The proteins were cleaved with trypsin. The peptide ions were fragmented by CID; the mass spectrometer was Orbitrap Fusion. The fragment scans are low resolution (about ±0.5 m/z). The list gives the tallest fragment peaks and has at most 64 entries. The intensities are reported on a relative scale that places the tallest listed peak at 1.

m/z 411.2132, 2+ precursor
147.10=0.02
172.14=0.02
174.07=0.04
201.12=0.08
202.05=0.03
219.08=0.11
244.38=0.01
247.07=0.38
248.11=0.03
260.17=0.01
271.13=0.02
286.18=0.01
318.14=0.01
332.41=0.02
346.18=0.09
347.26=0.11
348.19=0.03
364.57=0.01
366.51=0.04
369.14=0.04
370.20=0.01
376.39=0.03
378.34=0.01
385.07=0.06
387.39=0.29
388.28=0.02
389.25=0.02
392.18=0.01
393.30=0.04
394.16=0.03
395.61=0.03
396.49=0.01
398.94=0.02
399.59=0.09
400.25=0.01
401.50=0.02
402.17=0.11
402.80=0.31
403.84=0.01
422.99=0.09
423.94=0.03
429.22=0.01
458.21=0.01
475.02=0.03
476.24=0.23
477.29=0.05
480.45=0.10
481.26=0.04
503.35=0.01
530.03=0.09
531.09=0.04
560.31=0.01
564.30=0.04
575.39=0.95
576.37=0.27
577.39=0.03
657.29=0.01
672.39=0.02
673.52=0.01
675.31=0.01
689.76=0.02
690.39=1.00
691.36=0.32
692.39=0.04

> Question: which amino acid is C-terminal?
Lysine, symbol K.

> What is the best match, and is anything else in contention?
{"MDVESLK": "99%"}

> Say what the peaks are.
- 690.39: y6
- 575.39: y5
- 247.07: b2
- 691.36: y6 M+1
- 576.37: y5 M+1
- 476.24: y4
- 402.17: prec-H2O^2
- 219.08: a2
- 347.26: y3
- 346.18: b3
- 477.29: y4 M+1
- 672.39: y6-H2O
- 673.52: y6-H2O M+1

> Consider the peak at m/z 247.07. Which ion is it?
The peak at m/z 247.07 is assigned to b2, which represents the first 2 residues (MD), charge 1+.